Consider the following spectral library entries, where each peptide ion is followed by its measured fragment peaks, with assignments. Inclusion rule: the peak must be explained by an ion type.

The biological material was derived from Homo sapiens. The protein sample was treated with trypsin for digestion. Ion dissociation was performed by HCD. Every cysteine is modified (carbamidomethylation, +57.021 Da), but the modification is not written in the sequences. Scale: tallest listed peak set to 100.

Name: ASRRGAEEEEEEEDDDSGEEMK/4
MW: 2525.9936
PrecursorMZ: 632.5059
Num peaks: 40
102.06 41 imm(E)
129.10 6 y1-H2O
130.09 8 y1-NH3
147.11 18 y1
185.06 6 internal DS-H2O
203.07 8 internal DS
231.06 13 internal DD
241.08 12 internal EE-H2O
259.09 11 internal EE
278.15 22 y2
316.11 5 internal GEE
346.09 4 internal DDD
364.69 5 b7++
389.19 6 y3-H2O
407.20 8 y3
429.21 8 b8++
493.73 31 b9++
536.24 6 y4
549.74 4 b10-NH3++
558.26 44 b10++
593.26 33 y5
613.77 6 b11-H2O++
622.78 98 b11++
678.29 8 b12-H2O++
680.29 37 y6
687.30 100 b12++
742.81 9 b13-H2O++
751.82 35 b13++
777.30 5 y7-H2O
795.32 21 y7
800.33 5 b14-H2O++
809.33 31 b14++
857.84 5 b15-H2O++
866.85 12 b15++
892.33 4 y8-H2O
910.35 16 y8
924.36 19 b16++
1025.37 17 y9
1136.40 4 y10-H2O
1154.41 7 y10
Posterior probability: 99%

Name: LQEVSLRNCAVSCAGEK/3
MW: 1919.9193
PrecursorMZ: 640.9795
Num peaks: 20
101.07 6 imm(Q)
129.10 31 y1-H2O
130.09 10 y1-NH3
147.11 21 y1
201.12 8 internal SL
225.12 16 b2-NH3
242.15 46 b2
258.11 5 internal QE
333.18 9 y3
371.19 12 b3
651.28 18 y6
682.82 6 y12++
726.34 34 y13++
750.34 9 y7
775.87 36 y14++
831.40 8 y15-H2O++
831.88 11 y15-NH3++
840.39 100 y15++
895.91 23 y16-NH3++
904.43 14 y16++
Posterior probability: 99%